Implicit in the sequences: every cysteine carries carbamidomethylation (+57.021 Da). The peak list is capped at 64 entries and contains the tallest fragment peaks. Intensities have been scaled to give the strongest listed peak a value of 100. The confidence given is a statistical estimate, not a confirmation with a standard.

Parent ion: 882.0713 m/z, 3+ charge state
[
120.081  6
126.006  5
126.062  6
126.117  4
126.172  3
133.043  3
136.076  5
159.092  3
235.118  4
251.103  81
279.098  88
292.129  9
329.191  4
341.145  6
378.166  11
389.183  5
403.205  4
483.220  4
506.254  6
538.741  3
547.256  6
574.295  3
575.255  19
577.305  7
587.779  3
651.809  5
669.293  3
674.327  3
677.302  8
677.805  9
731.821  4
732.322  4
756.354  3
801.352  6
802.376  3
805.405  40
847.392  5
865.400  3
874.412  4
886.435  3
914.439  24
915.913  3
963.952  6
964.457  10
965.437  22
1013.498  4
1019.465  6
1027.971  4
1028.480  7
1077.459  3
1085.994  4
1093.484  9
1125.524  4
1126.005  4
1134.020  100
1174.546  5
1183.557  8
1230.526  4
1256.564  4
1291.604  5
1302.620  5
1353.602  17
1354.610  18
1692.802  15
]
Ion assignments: y3 329.191; y5 577.305; y7 805.405; y7 2+ 403.205; y8 965.437; y8 2+ 483.220; y9 1093.484; y9 2+ 547.256; y10 1256.564; y11 1353.602; y11 2+ 677.302; y14 1692.802; y16 2+ 963.952; y17 2+ 1027.971; y19 2+ 1134.020; y19 3+ 756.354; y20 2+ 1183.557; b2 279.098; b3 378.166; b11 1291.604; y9-NH3 2+ 538.741; y17-NH3 2+ 1019.465; y19-NH3 2+ 1125.524; y20-H2O 2+ 1174.546; a2 251.103; int(PH) 235.118; int(YQ) 292.129; int(PDQ) 341.145; int(PYQ) 389.183; int(PHPEI) 574.295; int(PDQPH) 575.255; immonium F 120.081; immonium C(cam) 133.043; immonium Y 136.076; y11 2+ iso1 677.805; y16 2+ iso1 964.457; y17 2+ iso1 1028.480; y11 iso1 1354.610
Proposed peptides:
- DYVPDQPHPEIPYQCPMTFGPR (99%)
Cleavages seen: 12 of 21
Protein's organism: Homo sapiens
Observed mass: 2643.192 Da

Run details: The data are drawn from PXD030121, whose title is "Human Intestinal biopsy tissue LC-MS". The sample material stems from Homo sapiens. Sample details: material: colon biopsy tissue; clinical group: severe ulcerative colitis; treatment: none (no infliximab history). The peptides result from digestion with trypsin. Instrument = Orbitrap Exploris 480; fragmentation = HCD.